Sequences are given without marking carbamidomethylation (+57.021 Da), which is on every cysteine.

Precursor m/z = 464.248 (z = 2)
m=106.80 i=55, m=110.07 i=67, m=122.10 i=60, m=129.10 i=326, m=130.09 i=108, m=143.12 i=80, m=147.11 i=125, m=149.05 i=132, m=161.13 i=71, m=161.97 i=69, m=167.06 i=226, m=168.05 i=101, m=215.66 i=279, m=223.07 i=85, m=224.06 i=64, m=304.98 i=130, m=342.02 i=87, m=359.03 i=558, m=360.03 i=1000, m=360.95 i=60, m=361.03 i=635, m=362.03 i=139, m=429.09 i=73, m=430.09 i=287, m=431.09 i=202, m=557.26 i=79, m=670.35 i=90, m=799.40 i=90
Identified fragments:
- immonium H, 110.07
- y(1)-H2O, 129.10
- y(1)-NH3, 130.09
- y(1), 147.11
- y(5), 557.26
- y(6), 670.35
- y(7), 799.40
Top hit: KEIHDSAK 0.90
Mods: none | Explained intensity: 17% | Bond coverage: 4 of 7 | Protein match: Biotin-dependent acyl-coenzyme A carboxylase alpha3 subunit (accA3, P96890) | Position in protein: 263-270 | Residues whose order the peaks leave open: H4-A7

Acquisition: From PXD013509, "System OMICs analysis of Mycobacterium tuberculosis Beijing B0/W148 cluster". The analysed material came from Mycobacterium tuberculosis. Recorded for this sample: material: cells; medium: Middlebrook 7H9 with OADC; extract: whole-cell lysate, in-gel trypsin digest. The proteins underwent trypsin digestion. The peptides were measured on Q Exactive.